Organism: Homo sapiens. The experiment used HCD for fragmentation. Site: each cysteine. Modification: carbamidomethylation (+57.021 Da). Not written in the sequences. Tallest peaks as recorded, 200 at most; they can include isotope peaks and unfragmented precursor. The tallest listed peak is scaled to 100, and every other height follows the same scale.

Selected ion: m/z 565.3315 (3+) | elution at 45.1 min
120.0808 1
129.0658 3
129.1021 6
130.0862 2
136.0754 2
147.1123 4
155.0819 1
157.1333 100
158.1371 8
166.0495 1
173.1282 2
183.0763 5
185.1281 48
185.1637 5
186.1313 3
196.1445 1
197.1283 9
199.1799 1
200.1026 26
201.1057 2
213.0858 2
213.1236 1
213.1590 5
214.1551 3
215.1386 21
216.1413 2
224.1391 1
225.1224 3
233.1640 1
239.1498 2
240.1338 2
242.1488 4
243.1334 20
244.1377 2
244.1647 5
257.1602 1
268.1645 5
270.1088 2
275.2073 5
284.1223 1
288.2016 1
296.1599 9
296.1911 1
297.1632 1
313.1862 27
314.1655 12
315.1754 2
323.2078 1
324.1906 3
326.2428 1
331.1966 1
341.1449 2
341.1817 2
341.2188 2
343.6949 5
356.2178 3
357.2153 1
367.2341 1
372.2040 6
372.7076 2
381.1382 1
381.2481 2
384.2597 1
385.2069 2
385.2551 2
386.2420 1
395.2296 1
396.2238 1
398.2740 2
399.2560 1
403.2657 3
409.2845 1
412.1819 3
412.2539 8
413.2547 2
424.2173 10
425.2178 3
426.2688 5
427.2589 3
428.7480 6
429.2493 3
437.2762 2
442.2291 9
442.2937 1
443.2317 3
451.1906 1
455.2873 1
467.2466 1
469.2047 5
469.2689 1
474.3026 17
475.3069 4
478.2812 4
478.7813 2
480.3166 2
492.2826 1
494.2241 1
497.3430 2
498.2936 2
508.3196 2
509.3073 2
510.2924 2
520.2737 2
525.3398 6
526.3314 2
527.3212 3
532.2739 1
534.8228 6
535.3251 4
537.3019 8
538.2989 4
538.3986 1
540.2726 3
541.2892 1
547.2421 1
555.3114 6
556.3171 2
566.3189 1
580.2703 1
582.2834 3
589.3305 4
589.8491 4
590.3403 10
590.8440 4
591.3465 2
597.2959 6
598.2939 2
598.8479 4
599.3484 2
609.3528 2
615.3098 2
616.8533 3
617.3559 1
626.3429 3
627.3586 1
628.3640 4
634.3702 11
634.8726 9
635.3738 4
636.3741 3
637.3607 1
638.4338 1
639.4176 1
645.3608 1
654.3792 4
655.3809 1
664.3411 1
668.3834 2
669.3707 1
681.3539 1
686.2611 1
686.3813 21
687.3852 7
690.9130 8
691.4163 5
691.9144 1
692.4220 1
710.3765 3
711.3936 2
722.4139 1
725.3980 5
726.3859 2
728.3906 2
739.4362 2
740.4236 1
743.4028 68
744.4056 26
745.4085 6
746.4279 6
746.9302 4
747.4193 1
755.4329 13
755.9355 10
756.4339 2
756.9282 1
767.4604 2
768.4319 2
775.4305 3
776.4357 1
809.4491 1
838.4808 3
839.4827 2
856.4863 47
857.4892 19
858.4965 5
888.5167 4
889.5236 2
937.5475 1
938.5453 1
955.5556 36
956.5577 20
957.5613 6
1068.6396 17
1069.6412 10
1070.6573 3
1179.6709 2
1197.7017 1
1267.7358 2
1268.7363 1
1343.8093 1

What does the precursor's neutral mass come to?
Taking the proton mass 1.00728 off the m/z and then multiplying by 3 gives 1692.973 Da.

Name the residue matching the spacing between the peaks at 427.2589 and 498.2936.
Subtraction gives 71.0347, which matches the residue mass of alanine (A) (71.0371).

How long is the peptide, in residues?
The peptide is 16 residues long.

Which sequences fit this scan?
ALEIAQIVLGPDAQKK
Confidence: 0.99

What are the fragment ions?
129.1021,y1-H2O
130.0862,y1-NH3
147.1123,y1
155.0819,internal GP
157.1333,a2
158.1371,a2 isotope
185.1281,b2
185.1637,internal IV-CO
186.1313,b2 isotope
200.1026,internal AQ
201.1057,internal AQ isotope
213.0858,internal PD
213.1590,internal IV
214.1551,internal QI-CO
215.1386,internal LE-CO
216.1413,internal LE-CO isotope
225.1224,internal LE-H2O
242.1488,internal QI
243.1334,internal LE
244.1377,internal LE isotope
257.1602,internal QK
268.1645,internal LGP
270.1088,internal GPD
275.2073,y2
284.1223,internal PDA
296.1599,b3-H2O
297.1632,b3-H2O isotope
313.1862,internal IAQ
326.2428,internal IVL
341.1449,internal GPDA
341.2188,internal QIV
343.6949,y6++
356.2178,internal LEI
367.2341,internal VLGP
372.2040,y7++
372.7076,y7++ isotope
385.2551,y3-H2O
386.2420,y3-NH3
403.2657,y3
412.1819,internal PDAQ
412.2539,internal AQIV
413.2547,internal AQIV isotope
426.2688,internal IAQI
427.2589,b4
428.7480,y8++
429.2493,y8++ isotope
442.2291,internal EIAQ
443.2317,internal EIAQ isotope
474.3026,y4
475.3069,y4 isotope
478.2812,y9++
478.7813,y9++ isotope
498.2936,b5
534.8228,y10++
535.3251,y10++ isotope
540.2726,internal PDAQK
589.3305,y5
589.8491,y11-H2O++
590.3403,y11-NH3++
590.8440,y11-NH3++ isotope
591.3465,y11-NH3++ 2nd isotope
598.8479,y11++
599.3484,y11++ isotope
634.3702,y12++
634.8726,y12++ isotope
635.3738,y12++ 2nd isotope
686.3813,y6
687.3852,y6 isotope
690.9130,y13++
691.4163,y13++ isotope
691.9144,y13++ 2nd isotope
692.4220,y13++ 3rd isotope
722.4139,b7-NH3
725.3980,y7-H2O
739.4362,b7
743.4028,y7
744.4056,y7 isotope
745.4085,y7 2nd isotope
746.4279,y14-H2O++
746.9302,y14-H2O++ isotope
755.4329,y14++
755.9355,y14++ isotope
756.4339,y14++ 2nd isotope
838.4808,y8-H2O
839.4827,y8-H2O isotope
856.4863,y8
857.4892,y8 isotope
858.4965,y8 2nd isotope
937.5475,y9-H2O
938.5453,y9-H2O isotope
955.5556,y9
956.5577,y9 isotope
957.5613,y9 2nd isotope
1068.6396,y10
1069.6412,y10 isotope
1179.6709,y11-NH3
1267.7358,y12
1268.7363,y12 isotope